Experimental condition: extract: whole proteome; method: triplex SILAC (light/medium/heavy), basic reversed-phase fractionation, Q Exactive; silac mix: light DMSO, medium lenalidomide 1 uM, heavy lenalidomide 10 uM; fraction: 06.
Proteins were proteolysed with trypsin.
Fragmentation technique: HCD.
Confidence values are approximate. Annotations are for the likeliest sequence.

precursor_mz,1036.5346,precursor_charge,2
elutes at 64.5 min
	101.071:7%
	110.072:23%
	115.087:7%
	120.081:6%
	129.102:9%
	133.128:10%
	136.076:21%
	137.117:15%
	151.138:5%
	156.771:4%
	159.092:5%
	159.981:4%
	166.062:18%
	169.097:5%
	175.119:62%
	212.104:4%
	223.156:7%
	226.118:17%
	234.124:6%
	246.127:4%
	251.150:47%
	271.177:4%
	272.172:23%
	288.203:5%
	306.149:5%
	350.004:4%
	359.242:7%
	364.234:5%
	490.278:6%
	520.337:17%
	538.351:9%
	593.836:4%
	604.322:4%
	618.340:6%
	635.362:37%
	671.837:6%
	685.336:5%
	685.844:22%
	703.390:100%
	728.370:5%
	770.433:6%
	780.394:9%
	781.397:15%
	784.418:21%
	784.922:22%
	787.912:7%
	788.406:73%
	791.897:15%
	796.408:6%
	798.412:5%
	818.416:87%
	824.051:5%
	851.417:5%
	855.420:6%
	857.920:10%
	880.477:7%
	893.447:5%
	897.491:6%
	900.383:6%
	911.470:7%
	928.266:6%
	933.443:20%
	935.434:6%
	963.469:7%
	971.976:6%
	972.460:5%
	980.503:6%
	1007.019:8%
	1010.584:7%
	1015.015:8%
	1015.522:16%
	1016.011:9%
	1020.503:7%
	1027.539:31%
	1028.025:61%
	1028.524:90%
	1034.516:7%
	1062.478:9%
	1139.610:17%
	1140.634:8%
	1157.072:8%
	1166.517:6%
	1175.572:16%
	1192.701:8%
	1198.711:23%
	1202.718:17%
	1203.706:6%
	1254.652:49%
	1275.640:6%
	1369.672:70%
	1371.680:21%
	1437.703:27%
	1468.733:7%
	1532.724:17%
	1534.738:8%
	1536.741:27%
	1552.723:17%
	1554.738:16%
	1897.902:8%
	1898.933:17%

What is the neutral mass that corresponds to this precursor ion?
Multiplying (m/z − 1.00728) by 2 gives a neutral mass of 2071.055 Da.

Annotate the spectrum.
y6+ at 703.390, p-NH3++ isotope at 1028.524, y7+ at 818.416, b11+ at 1369.672, y1+ at 175.119, p-NH3++ at 1028.025, b10+ at 1254.652, b2+ at 251.150, b5+ at 635.362, p-H2O++ at 1027.539, y12+ at 1437.703, immonium H at 110.072, immonium Y at 136.076, y8+ at 933.443, b9+ at 1139.610, y13+ at 1552.723, b4+ at 520.337, y10+ at 1175.572, b6-NH3+ at 781.397, b13++ at 791.897, y9+ at 1062.478, y13-H2O+ at 1534.738, b8+ at 1010.584, y15++ at 911.470, b12+ at 1468.733, b7-NH3+ at 880.477, a2+ at 223.156, y3+ at 359.242, b5-NH3+ at 618.340, b7+ at 897.491, a6+ at 770.433, y4+ at 490.278, b3+ at 364.234, b6+ at 798.412, y2+ at 288.203, b11++ at 685.336, y2-NH3+ at 271.177, y5+ at 604.322

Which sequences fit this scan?
1. IHLRDYVIEDDVNMAIR [almost certain, 99%]

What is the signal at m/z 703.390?
The peak at m/z 703.390 is assigned to y6+, which represents the last 6 residues (VNMAIR), charge 1+.

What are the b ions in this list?
b2, b3, b4, b5, b6, b7, b8, b9, b10, b11, b12 and b13.

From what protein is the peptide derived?
DNA replication licensing factor MCM2 (MCM2, P49736), residues 780 to 796.